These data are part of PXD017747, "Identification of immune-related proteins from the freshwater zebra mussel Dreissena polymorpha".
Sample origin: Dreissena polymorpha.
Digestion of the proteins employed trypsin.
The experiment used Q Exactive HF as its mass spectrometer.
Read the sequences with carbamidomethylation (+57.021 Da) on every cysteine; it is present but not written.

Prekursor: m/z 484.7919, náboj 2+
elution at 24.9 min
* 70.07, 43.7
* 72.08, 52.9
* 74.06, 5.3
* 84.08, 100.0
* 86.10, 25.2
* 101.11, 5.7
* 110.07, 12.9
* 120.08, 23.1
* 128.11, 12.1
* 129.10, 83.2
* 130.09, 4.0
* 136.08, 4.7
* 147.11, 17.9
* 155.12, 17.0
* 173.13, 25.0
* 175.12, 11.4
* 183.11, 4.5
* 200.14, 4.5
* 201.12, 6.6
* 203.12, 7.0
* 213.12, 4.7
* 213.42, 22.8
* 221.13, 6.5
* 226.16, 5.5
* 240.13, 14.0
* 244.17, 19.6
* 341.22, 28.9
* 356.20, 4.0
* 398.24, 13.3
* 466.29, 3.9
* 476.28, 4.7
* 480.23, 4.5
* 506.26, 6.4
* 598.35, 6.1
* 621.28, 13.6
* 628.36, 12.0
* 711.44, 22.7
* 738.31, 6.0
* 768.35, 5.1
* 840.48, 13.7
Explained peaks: 147.11: y1+ +K, 244.17: y2+ +P, 341.22: y3+ +P, 398.24: y4+ +G, 598.35: y6+ +LS, 711.44: y7+ +L, 840.48: y8+ +E, 628.36: b6+, 129.10: y1-H2O+, 130.09: y1-NH3+, 226.16: y2-H2O+, 240.13: b2-H2O+, 101.11: a1+, 476.28: parent-NH3++, 70.07: P immonium, 84.08: K-NH3 immonium, 86.10: L/I immonium
Possible identities:
#1 KELLSGPPK (confidence 99%)
Modified residues: none; Molecular formula: C44H77N11O13; Monoisotopic mass: 967.5702 Da; Matched intensity: 61%; Protein match: Peptidase S1 domain-containing protein (DPMN_149688, A0A9D4FGA7); Residues: 153-161; Species: Dreissena polymorpha; Observed mass: 967.569 Da; Order not shown by the fragments: L4-S5